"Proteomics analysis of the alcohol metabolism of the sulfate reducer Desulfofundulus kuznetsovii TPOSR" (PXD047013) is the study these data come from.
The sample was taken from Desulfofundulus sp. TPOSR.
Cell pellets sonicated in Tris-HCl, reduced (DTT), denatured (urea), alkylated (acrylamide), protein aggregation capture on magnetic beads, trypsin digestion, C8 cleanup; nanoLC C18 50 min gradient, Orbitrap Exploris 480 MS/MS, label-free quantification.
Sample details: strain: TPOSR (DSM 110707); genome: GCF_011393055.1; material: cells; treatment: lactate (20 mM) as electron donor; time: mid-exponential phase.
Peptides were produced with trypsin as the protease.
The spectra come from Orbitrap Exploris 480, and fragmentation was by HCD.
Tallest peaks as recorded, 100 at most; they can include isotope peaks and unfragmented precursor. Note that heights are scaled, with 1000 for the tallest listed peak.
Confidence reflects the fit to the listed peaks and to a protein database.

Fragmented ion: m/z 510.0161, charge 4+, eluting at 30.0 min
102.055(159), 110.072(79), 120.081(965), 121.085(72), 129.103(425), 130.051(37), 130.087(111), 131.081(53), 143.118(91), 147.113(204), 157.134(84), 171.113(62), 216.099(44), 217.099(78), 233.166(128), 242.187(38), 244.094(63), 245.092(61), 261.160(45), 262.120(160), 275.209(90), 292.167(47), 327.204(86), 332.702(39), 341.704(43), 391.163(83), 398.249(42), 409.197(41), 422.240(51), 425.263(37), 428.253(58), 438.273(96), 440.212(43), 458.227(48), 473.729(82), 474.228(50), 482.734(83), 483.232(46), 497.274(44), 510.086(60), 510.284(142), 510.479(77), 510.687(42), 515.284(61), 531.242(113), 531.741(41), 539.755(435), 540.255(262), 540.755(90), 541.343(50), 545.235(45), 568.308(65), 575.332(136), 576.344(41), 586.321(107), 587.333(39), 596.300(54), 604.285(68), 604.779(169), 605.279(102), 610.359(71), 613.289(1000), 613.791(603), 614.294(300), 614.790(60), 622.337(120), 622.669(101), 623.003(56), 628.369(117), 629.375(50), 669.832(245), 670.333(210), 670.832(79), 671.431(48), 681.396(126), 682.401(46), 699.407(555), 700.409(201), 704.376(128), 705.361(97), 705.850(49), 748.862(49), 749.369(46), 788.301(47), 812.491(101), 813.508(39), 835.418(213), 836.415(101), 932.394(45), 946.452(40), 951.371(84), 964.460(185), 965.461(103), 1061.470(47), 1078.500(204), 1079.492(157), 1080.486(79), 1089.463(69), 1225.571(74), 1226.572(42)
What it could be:
1) IKGLESAIFNEMEHYKK (90%)
Molecular formula: C92H145N23O27S
Monoisotopic mass: 2036.0401 Da
Precursor error: -2.4 ppm
Cleavages seen: 13 of 16
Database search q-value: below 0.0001
Source protein: Aminotransferase (SAMN02745219_00355, A0A1M6B9D4)
Measured neutral mass: 2036.035 Da
Assignments: 147.113 = y1+, 275.209 = y2+, 438.273 = y3+, 575.332 = y4+, 704.376 = y5+, 835.418 = y6+, 964.460 = y7+, 482.734 = y7++, 1078.500 = y8+, 539.755 = y8++, 1225.571 = y9+, 613.289 = y9++, 409.197 = y9+++, 669.832 = y10++, 748.862 = y12++, 242.187 = b2+, 628.369 = b6+, 699.407 = b7+, 812.491 = b8+, 129.103 = y1-H2O+, 130.087 = y1-NH3+, 946.452 = y7-H2O+, 473.729 = y7-H2O++, 1061.470 = y8-NH3+, 531.242 = y8-NH3++, 604.285 = y9-H2O++, 604.779 = y9-NH3++, 610.359 = b6-H2O+, 681.396 = b7-H2O+, 143.118 = int. GL-CO, 171.113 = int. GL, 216.099 = int. NE-CO, 233.166 = int. IF-CO, 244.094 = int. NE, 261.160 = int. IF, 262.120 = int. FN, 292.167 = int. YK, 391.163 = int. FNE, 428.253 = int. KGLE, 102.055 = E immonium, 110.072 = H immonium, 120.081 = F immonium, 121.085 = F immonium iso1, 474.228 = y7-H2O++ iso1, 483.232 = y7++ iso1, 531.741 = y8-NH3++ iso1, 540.255 = y8++ iso1, 540.755 = y8++ iso2, 605.279 = y9-NH3++ iso1, 613.791 = y9++ iso1, 614.294 = y9++ iso2, 614.790 = y9++ iso3, 629.375 = b6+ iso1, 670.333 = y10++ iso1, 670.832 = y10++ iso2, 682.401 = b7-H2O+ iso1, 700.409 = b7+ iso1, 749.369 = y12++ iso1, 836.415 = y6+ iso1, 965.461 = y7+ iso1, 1226.572 = y9+ iso1